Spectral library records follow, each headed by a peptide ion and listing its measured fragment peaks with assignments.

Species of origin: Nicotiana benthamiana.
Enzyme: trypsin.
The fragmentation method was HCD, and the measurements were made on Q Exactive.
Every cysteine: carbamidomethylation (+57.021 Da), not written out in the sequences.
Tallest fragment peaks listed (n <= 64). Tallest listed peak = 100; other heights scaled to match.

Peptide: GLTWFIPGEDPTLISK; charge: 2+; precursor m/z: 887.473
159.091 14 imm W
171.112 4 b2
175.119 3
183.149 3 int(IP-28)
199.107 2 int(PT)
200.139 2
201.124 3 int(IS)
211.143 3 int(IP)
230.113 3
234.144 6 y2
254.149 4 b3-18
260.139 4 int(TW-28)
272.160 7 b3
288.135 7 int(TW)
306.160 4 int(WF-28)
334.154 10 int(WF)
347.229 3 y3
356.195 4
399.150 8 int(PGED)
401.220 3 int(LTW)
417.192 3 int(TWF-18)
425.277 4 int(PTLI)
430.245 4 a4
435.201 7 int(TWF)
440.228 10 b4-18
458.239 5 b4
470.245 2
474.212 2
492.224 3
503.270 3
528.784 4 y10^2
532.315 3
537.081 4
542.272 2
559.299 3
560.288 3
561.281 3
577.314 6 a5
587.296 15 b5-18
597.254 4 int(PGEDPT)
605.313 10 b5
658.412 30 y6
673.379 3
682.345 3
690.397 3 a6
692.325 3
700.382 10 b6-18
710.333 13
718.392 4 b6
773.445 6 y7
823.418 13
832.438 3
903.480 8
910.450 3
959.498 3 y9
1016.559 6
1038.542 6 y10-18
1056.555 100 y10
1115.628 3
1122.578 2
1151.600 3
1169.641 16 y11
1244.654 3
1316.722 11 y12
Est. probability: 85%